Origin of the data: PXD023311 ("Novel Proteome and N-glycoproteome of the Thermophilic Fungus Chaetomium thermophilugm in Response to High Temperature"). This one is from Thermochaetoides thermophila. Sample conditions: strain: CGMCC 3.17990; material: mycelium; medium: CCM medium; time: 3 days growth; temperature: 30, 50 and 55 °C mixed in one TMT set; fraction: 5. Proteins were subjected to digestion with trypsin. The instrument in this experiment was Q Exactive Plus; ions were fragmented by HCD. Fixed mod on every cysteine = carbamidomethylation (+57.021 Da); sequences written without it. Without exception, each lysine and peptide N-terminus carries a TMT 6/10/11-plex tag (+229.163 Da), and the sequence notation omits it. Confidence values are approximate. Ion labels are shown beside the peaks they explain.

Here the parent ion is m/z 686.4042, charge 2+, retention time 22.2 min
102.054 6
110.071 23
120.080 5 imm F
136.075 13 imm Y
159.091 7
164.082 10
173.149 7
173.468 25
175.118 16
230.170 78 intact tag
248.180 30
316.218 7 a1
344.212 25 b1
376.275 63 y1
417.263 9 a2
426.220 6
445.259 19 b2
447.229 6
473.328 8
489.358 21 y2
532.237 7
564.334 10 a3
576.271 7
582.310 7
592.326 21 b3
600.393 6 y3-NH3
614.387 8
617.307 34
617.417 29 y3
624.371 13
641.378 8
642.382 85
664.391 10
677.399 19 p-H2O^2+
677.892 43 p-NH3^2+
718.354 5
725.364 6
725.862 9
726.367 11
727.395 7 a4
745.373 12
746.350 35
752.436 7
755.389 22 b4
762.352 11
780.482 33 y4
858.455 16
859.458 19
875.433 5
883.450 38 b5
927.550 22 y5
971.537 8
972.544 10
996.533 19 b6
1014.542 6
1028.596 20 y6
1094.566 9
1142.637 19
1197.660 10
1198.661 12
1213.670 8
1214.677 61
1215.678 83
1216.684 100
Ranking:
* NTFYQLK, 99%
Mods: only the fixed ones
Molecular formula: C59[13C]8H104N12[15N]2O16
Bonds covered: 6 of 6
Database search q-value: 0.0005
From protein: Non-specific serine/threonine protein kinase (CTHT_0029300, G0S842)
Precursor neutral mass: 1370.794 Da
Order not fixed by the main ion series: none
Likely co-fragmented peptide: GSCCNEMDIWEANSR/3 at m/z 686.63, with 175.118 y1, 447.229 y4, 576.271 y5, 762.352 y6, 875.433 y7